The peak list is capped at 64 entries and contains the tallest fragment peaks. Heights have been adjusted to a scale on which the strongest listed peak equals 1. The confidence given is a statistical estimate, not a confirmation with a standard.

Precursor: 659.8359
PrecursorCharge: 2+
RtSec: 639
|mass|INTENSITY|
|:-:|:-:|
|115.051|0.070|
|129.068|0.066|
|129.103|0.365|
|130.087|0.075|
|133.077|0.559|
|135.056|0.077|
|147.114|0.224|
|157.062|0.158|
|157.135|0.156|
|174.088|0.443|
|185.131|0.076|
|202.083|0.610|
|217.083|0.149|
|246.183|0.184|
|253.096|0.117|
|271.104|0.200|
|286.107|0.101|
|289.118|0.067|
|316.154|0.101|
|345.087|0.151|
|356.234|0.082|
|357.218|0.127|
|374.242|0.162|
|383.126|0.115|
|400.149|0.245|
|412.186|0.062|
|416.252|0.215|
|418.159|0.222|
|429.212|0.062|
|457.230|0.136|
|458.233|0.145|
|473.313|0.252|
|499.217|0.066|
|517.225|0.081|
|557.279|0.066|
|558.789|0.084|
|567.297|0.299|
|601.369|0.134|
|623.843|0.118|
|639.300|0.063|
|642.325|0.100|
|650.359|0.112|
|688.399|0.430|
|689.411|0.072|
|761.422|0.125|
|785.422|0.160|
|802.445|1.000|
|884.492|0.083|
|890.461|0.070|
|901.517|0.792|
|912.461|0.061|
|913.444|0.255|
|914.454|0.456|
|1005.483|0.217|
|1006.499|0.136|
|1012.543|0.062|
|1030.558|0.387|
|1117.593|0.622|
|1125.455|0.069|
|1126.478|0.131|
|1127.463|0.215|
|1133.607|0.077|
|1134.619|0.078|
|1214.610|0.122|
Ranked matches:
- NSSEVNSQVQVK (99%)
Mods: none
Calculated monoisotopic mass: 1317.6525 Da
Share of listed intensity explained: 59%
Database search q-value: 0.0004
Precursor neutral mass: 1317.657 Da
Termini: one end was not made by the enzyme
Marked peaks:
ion	m/z
y1-18	129.103
y1-17	130.087
y1	147.114
a2	174.088
b2	202.083
int SE	217.083
y2	246.183
b3-18	271.104
b3	289.118
int SEV	316.154
y3-18	356.234
y3-17	357.218
y3	374.242
b4-18	400.149
b4	418.159
int VNSQ	429.212
y4	473.313
b5-18	499.217
b5	517.225
y5	601.369
y6	688.399
y7-17	785.422
y7	802.445
y8-17	884.492
y8	901.517
y9-18	1012.543
y9	1030.558
y10	1117.593

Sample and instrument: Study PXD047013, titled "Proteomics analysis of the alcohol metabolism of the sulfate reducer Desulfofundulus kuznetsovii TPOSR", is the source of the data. Species sampled: Desulfofundulus sp. TPOSR. Experimental condition: strain: TPOSR (DSM 110707); genome: GCF_011393055.1; material: cells; treatment: methanol (20 mM) as electron donor; time: mid-exponential phase. Digest: trypsin. Fragmentation was carried out by HCD, with Orbitrap Exploris 480 as the instrument.